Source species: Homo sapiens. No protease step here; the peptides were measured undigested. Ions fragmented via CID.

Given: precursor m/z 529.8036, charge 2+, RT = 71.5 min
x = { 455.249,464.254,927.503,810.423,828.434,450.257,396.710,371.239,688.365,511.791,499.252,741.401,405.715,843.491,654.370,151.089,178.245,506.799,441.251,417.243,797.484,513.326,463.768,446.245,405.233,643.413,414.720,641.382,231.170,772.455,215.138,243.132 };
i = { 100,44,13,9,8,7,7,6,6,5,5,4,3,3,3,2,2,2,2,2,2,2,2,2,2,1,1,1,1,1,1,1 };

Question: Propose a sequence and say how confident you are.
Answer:
#1 RTLPWSSVL	0.99

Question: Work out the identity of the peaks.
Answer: b8-H2O^2+ = 455.249 | b8^2+ = 464.254 | b8 = 927.503 | b7-H2O = 810.423 | b7 = 828.434 | b3 = 371.239 | y6 = 688.365 | b6 = 741.401 | b7-H2O^2+ = 405.715 | b5 = 654.370 | y4 = 405.233 | b7^2+ = 414.720 | y2 = 231.170 | internal-TL = 215.138